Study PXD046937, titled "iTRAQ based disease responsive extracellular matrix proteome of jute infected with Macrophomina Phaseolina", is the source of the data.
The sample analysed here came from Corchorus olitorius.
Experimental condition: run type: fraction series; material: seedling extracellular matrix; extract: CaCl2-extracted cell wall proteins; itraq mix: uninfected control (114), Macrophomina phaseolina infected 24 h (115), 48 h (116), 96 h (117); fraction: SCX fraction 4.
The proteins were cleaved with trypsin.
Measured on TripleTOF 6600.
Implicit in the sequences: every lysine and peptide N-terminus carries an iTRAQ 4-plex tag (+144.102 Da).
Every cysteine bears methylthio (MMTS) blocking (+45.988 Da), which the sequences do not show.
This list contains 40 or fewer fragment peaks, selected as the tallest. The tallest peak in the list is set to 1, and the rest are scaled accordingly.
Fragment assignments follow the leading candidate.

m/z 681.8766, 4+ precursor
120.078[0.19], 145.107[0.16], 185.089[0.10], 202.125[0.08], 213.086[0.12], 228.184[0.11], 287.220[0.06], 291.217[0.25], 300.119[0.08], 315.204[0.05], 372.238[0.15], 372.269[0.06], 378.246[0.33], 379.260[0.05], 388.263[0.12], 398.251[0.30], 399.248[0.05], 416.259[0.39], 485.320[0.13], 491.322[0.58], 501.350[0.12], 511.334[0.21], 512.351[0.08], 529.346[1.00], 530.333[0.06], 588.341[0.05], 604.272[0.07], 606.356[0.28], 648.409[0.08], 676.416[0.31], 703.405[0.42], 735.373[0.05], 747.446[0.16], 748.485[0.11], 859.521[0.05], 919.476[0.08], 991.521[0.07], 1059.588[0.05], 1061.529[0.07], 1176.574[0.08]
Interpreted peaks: 291.217 [y1], 378.246 [y2], 491.322 [y3], 606.356 [y4], 703.405 [y5], 1059.588 [y9], 416.259 [b3], 529.346 [b4], 676.416 [b5], 747.446 [b6], 588.341 [y4-H2O], 398.251 [b3-H2O], 511.334 [b4-H2O], 287.220 [a2], 388.263 [a3], 501.350 [a4], 185.089 [internal PS], 213.086 [internal PD], 300.119 [internal PSD], 120.078 [imm(F)]
Call: GLTIFAPSDEAFKAEGVPDLSK (0.90)
Formula: C116[13C]9H198N27[15N]3O37
Calculated monoisotopic mass: 2723.4747 Da
Precursor mass error: +0.9 ppm
Explained intensity: 76%
Bond coverage: 10 of 21
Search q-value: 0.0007
Species: Corchorus olitorius
Observed mass: 2723.477 Da
Order not shown by the fragments: G1-T3, P7-K13, A14-V17